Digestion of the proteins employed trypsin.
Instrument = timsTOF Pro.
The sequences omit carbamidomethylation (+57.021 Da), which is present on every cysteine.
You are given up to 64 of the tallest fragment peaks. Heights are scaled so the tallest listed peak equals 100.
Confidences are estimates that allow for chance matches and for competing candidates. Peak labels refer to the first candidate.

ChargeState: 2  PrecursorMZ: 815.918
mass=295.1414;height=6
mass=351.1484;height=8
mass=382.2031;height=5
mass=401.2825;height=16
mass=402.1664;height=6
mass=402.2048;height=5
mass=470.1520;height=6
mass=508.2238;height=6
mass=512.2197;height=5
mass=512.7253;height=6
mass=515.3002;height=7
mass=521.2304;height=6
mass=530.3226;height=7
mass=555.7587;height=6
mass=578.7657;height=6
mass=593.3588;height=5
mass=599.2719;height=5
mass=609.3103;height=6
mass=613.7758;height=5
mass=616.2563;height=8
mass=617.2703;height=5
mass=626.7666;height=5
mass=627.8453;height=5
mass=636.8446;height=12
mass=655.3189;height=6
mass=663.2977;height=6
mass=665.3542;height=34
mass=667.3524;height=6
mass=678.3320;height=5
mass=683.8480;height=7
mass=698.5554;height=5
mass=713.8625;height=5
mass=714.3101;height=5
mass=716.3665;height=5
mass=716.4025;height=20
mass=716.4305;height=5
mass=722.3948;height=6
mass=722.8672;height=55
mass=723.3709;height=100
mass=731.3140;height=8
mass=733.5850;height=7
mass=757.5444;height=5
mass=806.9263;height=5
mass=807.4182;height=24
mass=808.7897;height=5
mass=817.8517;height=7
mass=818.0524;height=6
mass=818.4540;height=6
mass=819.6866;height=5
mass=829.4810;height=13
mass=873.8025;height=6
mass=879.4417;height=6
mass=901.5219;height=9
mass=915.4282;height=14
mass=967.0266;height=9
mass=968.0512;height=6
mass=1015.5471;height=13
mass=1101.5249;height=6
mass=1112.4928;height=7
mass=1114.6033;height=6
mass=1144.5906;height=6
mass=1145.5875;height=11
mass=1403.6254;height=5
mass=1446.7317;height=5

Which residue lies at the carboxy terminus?
It is arginine (R).

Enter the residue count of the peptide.
The peptide is 14 residues long.

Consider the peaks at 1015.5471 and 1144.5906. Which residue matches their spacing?
Spacing 129.0435 -> glutamate (E), residue mass 129.0426.

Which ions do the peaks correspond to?
401.2825 (y3 +LLR) | 530.3226 (y4 +E) | 716.4025 (y5 +W) | 829.4810 (y6 +I) | 1015.5471 (y8 +DA) | 1144.5906 (y9 +E) | 636.8446 (y10++ +K) | 665.3542 (y11++ +G) | 722.8672 (y12++ +N[Deamidated]) | 731.3140 (b7) | 915.4282 (b9 +AI) | 627.8453 (y10-H2O++) | 713.8625 (y12-H2O++)

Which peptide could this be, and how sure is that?
#1 SVN[Deamidated]GKEDAIWELLR (99%)

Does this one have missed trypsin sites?
1, after K5.

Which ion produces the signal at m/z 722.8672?
mz=722.8672; ion=y12++; description=the last 12 residues (NGKEDAIWELLR), charge 2+

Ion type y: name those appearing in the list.
y3, y4, y5, y6, y8, y9, y10, y11 and y12.